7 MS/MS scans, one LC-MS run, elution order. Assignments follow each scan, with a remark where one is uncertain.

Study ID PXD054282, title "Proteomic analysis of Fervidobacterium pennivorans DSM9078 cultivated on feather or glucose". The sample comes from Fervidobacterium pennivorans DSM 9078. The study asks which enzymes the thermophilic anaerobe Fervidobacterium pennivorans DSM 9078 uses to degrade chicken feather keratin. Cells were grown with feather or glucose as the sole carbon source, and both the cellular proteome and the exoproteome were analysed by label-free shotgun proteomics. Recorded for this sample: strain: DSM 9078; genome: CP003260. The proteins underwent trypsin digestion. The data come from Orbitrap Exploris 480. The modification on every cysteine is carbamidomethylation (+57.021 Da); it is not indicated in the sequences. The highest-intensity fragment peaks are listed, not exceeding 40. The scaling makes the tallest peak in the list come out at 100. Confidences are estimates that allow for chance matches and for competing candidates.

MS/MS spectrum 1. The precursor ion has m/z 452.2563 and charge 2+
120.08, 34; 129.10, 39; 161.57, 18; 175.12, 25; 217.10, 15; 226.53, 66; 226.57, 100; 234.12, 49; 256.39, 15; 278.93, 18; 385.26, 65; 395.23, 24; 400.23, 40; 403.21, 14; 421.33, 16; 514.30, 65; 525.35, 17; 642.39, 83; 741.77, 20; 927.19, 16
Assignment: NFKEPLR
Posterior probability: 95%
Molecular formula: C41H66N12O11
Monoisotopic mass: 902.4974 Da
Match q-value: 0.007
Species: Fervidobacterium pennivorans
Order not shown by the fragments: P5-L6
Fragment annotation: 642.39 is y5, 385.26 is y3, 514.30 is y4, 234.12 is a2, 120.08 is imm F, 175.12 is y1, 395.23 is y6^2

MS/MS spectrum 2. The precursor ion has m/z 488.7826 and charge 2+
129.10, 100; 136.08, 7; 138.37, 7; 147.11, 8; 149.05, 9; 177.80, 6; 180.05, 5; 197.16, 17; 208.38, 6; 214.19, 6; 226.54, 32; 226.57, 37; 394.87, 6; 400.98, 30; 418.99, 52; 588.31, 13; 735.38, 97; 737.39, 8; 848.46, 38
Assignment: KIFVANER
Posterior probability: 90%
Molecular formula: C44H73N13O12
Monoisotopic mass: 975.5502 Da
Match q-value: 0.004
Species: Fervidobacterium pennivorans
Order not shown by the fragments: V4-R8
Fragment annotation: 735.38 is y6, 848.46 is y7, 588.31 is y5, 214.19 is a2

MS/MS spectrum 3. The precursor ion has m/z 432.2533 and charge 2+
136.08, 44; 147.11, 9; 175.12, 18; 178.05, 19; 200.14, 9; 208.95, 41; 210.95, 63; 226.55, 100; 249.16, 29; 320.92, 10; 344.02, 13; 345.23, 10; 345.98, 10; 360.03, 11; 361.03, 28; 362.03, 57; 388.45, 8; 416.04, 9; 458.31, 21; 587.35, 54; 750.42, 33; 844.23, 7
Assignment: IYELGIR
Posterior probability: 95%
Molecular formula: C40H66N10O11
Monoisotopic mass: 862.4913 Da
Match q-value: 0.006
Species: Fervidobacterium pennivorans
Order not shown by the fragments: G5-I6
Fragment annotation: 587.35 is y5, 136.08 is imm Y, 750.42 is y6, 249.16 is a2, 458.31 is y4, 175.12 is y1, 345.23 is y3

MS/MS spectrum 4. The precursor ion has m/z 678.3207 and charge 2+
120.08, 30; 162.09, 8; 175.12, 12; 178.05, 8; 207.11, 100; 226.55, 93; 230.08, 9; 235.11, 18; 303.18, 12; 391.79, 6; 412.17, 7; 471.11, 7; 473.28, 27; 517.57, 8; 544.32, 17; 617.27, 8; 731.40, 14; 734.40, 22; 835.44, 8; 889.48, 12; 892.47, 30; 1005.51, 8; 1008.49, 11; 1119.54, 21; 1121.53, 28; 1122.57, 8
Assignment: no confident match

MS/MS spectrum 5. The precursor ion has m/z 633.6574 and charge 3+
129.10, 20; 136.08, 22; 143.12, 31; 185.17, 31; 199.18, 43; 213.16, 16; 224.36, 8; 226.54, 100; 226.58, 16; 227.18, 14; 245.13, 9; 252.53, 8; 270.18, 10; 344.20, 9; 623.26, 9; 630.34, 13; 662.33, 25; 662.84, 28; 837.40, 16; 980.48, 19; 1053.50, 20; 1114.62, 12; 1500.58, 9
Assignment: ILAYDPFVKETDM(+15.99)NVK
Posterior probability: 60%
Not ruled out: something unlisted, 40%
Fragment annotation: 199.18 is a2, 662.33 is y11^2, 136.08 is imm Y, 129.10 is y1-18, 980.48 is y8, 227.18 is b2, 630.34 is b11-18^2

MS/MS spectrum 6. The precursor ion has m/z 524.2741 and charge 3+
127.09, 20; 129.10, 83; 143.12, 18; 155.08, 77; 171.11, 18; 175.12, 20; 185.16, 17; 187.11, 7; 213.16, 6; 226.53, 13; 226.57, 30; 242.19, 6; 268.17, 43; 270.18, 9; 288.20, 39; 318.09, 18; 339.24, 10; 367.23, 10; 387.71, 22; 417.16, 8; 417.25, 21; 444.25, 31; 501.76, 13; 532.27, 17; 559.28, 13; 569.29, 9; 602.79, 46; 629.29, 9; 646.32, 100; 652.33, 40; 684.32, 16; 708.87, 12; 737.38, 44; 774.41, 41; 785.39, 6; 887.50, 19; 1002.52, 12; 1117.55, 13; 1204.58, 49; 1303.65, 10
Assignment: KIVDEDPLNEDKR
Posterior probability: 30%
Not ruled out: something unlisted, 70%
Fragment annotation: 774.41 is y6, 387.71 is y6^2, 175.12 is y1, 242.19 is b2

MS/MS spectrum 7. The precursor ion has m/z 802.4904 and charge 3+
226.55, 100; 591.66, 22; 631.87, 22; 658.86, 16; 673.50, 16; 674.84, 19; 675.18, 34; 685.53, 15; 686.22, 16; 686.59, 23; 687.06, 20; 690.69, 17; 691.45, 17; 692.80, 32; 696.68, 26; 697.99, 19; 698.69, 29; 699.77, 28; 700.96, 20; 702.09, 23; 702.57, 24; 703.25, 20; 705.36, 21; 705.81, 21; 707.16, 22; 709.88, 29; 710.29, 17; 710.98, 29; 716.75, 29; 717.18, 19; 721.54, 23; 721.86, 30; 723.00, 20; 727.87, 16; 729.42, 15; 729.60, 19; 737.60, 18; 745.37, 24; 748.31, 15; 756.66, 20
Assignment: no reliable match